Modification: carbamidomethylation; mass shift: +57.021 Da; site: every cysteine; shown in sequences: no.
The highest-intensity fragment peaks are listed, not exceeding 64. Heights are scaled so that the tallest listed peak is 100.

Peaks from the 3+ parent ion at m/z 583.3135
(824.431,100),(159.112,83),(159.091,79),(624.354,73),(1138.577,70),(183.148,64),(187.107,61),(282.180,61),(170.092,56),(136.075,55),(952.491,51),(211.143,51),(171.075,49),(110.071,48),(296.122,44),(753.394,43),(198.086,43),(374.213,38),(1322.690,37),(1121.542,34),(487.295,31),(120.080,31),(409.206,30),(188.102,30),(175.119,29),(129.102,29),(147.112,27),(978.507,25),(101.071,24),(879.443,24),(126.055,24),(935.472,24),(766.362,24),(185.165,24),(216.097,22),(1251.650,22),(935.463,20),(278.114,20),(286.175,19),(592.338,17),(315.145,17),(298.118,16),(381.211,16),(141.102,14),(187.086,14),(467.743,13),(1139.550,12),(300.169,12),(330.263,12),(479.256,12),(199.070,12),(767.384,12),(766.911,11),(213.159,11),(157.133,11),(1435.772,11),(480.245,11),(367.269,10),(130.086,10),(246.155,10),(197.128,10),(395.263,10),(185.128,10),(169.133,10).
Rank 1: QSPLALWQAEHIQAR
Estimated probability: 0.99
Elemental formula: C78H122N24O22
Precursor mass error: +1.2 ppm
Explained intensity: 64%
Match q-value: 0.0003
Precursor neutral mass: 1746.919 Da
Ion assignments:
175.119 → y1
246.155 → y2
374.213 → y3
487.295 → y4
624.354 → y5
753.394 → y6
824.431 → y7
952.491 → y8
1138.577 → y9
1251.650 → y10
1322.690 → y11
1435.772 → y12
766.911 → y13^2
216.097 → b2
935.472 → y8-NH3
467.743 → y8-H2O^2
1121.542 → y9-NH3
198.086 → b2-H2O
199.070 → b2-NH3
296.122 → b3-NH3
409.206 → b4-NH3
479.256 → b5-H2O
480.245 → b5-NH3
592.338 → b6-H2O
978.507 → b9-NH3
101.071 → a1
188.102 → a2
157.133 → internal LA-CO
183.148 → internal PL-CO
185.128 → internal LA
211.143 → internal PL
282.180 → internal PLA
300.169 → internal LW
315.145 → internal WQ
395.263 → internal PLAL
110.071 → imm. H
159.091 → imm. W

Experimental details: Peptides were generated by digestion with trypsin. The data come from Q Exactive. These are deconvoluted peaks, so an ion of higher charge, the precursor included, can appear at its 1+ m/z.